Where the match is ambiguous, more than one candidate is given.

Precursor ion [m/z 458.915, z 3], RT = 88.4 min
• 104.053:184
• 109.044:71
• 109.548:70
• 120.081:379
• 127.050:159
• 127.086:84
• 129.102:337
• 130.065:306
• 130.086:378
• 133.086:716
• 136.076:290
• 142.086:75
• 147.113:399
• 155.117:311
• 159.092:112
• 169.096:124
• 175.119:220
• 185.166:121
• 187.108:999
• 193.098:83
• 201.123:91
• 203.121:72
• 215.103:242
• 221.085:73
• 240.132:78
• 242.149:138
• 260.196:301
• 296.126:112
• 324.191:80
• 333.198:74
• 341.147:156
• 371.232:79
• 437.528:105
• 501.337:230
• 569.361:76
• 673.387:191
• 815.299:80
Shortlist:
1) DVVMSGLGDIQIK (confidence 90%)
Mods: none; Chemical formula: C59H103N15O20S; Matched intensity: 44%; Bonds covered: 5 of 12; From protein: Oligopeptide-binding protein oppA (oppA, A0A0B6AJB9); Organism: Priestia megaterium; Observed mass: 1373.723 Da; Stretches of unproven order: D1-V2, V3-L7, G8-D9, I10-Q11
Ion assignments:
187.108	a2
147.113	y1
130.086	y1-NH3
129.102	y1-H2O
260.196	y2
215.103	b2
501.337	y4
673.387	y6
104.053	imm M
371.232	y3-NH3

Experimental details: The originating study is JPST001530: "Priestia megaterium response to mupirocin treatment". The specimen is from Priestia megaterium NBRC 15308 = ATCC 14581. Conditions of this sample: strain: NBRC 15308 (ATCC 14581). Protein cleavage by trypsin. Mass spectrometer used: Q Exactive.